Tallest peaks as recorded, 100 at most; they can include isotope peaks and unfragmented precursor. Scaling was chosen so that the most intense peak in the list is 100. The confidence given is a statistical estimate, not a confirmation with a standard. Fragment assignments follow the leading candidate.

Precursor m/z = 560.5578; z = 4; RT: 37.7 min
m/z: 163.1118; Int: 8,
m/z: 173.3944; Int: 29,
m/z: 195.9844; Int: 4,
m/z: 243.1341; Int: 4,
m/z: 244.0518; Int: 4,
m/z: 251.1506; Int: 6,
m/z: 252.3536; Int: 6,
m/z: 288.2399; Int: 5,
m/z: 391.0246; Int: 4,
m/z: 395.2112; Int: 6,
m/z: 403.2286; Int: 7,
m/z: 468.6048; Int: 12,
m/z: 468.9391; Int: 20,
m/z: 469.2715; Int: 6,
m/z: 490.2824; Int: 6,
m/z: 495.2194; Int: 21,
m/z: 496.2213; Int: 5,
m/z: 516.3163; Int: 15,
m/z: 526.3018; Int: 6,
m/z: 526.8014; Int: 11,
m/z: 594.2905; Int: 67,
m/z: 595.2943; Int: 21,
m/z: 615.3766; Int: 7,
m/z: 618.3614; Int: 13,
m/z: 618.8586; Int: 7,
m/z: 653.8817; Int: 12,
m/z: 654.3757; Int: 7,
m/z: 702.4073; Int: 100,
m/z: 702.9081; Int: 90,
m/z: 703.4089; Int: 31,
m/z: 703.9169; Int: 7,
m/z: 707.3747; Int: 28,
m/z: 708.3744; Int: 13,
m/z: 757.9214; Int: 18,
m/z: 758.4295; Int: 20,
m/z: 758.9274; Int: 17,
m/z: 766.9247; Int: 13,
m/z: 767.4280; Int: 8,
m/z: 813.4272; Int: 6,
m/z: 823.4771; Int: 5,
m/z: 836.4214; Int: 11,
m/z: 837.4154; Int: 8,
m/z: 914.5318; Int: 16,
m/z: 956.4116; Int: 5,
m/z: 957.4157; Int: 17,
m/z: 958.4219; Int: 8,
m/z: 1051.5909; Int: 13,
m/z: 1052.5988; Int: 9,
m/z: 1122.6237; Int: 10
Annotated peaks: 243.1341 internal-IE, 251.1506 b2, 403.2286 y3, 468.6048 y13³⁺, 468.9391 y13³⁺+i, 469.2715 y13³⁺+2i, 495.2194 b4, 496.2213 b4+i, 516.3163 y4, 526.3018 y9²⁺, 594.2905 b5, 595.2943 b5+i, 615.3766 y5, 618.3614 y11²⁺, 618.8586 y11²⁺+i, 653.8817 y12²⁺, 702.4073 y13²⁺, 702.9081 y13²⁺+i, 703.4089 y13²⁺+2i, 703.9169 y13²⁺+3i, 707.3747 b6, 708.3744 b6+i, 757.9214 y14-H2O²⁺, 758.4295 y14-H2O²⁺+i, 758.9274 y14-H2O²⁺+2i, 766.9247 y14²⁺, 767.4280 y14²⁺+i, 823.4771 y15²⁺, 836.4214 b7, 914.5318 y8, 1051.5909 y9, 1052.5988 y9+i, 1122.6237 y10
Interpretation: HLDEVIEPALAHGELVLLDR [secure, 99%]
Precursor error: +0.6 ppm
Backbone bonds with an ion: 13 of 19
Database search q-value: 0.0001
Species: Ferrimicrobium acidiphilum

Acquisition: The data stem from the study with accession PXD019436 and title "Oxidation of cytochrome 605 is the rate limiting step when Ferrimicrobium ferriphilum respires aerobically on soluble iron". The origin of the sample is Ferrimicrobium acidiphilum DSM 19497. Sample conditions: run type: fraction series; strain: DSM 19497; material: cells; fraction: basic reverse phase fraction 10. Digestion was done with trypsin. Instrument: Orbitrap Fusion (fragmentation by HCD).